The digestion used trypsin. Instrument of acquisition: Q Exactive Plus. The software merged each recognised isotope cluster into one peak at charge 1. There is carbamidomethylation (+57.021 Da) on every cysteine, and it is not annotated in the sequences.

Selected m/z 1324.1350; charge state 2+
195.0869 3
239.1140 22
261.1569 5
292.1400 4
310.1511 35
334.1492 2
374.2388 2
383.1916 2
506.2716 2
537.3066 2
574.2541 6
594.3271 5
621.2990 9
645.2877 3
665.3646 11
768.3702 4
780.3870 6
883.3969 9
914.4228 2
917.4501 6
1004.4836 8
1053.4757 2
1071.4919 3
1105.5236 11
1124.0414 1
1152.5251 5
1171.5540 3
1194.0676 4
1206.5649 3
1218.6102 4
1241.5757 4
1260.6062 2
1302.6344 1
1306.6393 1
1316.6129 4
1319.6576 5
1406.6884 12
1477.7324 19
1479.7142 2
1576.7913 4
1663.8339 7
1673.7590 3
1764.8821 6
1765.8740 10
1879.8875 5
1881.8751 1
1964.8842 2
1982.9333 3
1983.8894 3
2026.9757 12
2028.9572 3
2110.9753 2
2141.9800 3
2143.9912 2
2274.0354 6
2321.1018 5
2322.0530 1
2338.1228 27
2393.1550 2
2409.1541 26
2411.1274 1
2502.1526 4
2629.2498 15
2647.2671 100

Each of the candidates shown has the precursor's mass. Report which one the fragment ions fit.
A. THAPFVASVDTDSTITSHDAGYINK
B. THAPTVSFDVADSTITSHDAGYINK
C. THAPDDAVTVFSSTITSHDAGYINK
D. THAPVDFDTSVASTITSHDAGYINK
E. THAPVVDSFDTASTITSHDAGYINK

(D)
Matched fragment ions of the b and y series: 22 for A, 22 for B, 22 for C, 33 for D and 26 for E.

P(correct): 99%
Ions assigned:
mz,ion
2647.2671,p
310.1511,b(3)
2338.1228,y(22)
2409.1541,y(23)
239.1140,b(2)
1477.7324,y(14)
2026.9757,y(19)
1406.6884,y(13)
1105.5236,y(10)
665.3646,y(6)
1765.8740,y(17) iso1
621.2990,b(6)
883.3969,b(8)
1004.4836,y(9)
1663.8339,y(16)
1764.8821,y(17)
780.3870,y(7)
574.2541,internal PVDFD
2274.0354,b(22)
917.4501,y(8)
1152.5251,b(11)-H2O
1879.8875,y(18)
594.3271,y(5)
2321.1018,y(22)-NH3
1319.6576,y(12)
261.1569,y(2)
1241.5757,b(12)
1194.0676,b(23)++
768.3702,b(7)
292.1400,b(3)-H2O
1576.7913,y(15)
1218.6102,y(11)
1982.9333,b(19)
1071.4919,b(10)
2141.9800,y(20)
506.2716,b(5)
383.1916,internal APVD
2110.9753,b(21)
374.2388,y(3)
537.3066,y(4)
1053.4757,b(10)-H2O
1964.8842,b(19)-H2O
1302.6344,y(12)-NH3